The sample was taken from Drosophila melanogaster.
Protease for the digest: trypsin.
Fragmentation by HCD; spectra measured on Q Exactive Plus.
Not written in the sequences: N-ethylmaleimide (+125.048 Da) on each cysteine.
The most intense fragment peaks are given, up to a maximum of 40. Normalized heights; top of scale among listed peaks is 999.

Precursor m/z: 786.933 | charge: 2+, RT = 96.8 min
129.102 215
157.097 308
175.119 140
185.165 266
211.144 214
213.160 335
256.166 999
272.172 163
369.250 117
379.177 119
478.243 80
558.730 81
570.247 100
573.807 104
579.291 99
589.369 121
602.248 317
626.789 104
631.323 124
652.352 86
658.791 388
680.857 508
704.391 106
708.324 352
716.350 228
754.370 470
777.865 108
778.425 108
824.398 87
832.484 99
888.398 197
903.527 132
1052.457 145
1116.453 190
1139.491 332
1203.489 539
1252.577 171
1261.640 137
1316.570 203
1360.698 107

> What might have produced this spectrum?
LVVDNEAKDSTLIR
Estimated confidence: 0.99

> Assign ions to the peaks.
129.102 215 ?
157.097 308 ?
175.119 140 y1
185.165 266 a2
211.144 214 ?
213.160 335 b2
256.166 999 ?
272.172 163 ?
369.250 117 ?
379.177 119 ?
478.243 80 ?
558.730 81 ?
570.247 100 ?
573.807 104 y10^2+
579.291 99 ?
589.369 121 y5
602.248 317 ?
626.789 104 ?
631.323 124 y11^2+
652.352 86 ?
658.791 388 ?
680.857 508 y12^2+
704.391 106 y6
708.324 352 ?
716.350 228 ?
754.370 470 ?
777.865 108 ?
778.425 108 prec-17^2+
824.398 87 ?
832.484 99 y7
888.398 197 ?
903.527 132 y8
1052.457 145 ?
1116.453 190 ?
1139.491 332 ?
1203.489 539 ?
1252.577 171 ?
1261.640 137 y11
1316.570 203 ?
1360.698 107 y12
Probable co-eluting peptide: GVVISCGDHTVM[+15.9949]GR (2+), giving b2 157.10, b3 256.17, b4 369.25, y3 379.18, y4 478.24, y5 579.29, y6 716.35, y8 888.40, y9 1116.45, y10 1203.49, y11 1316.57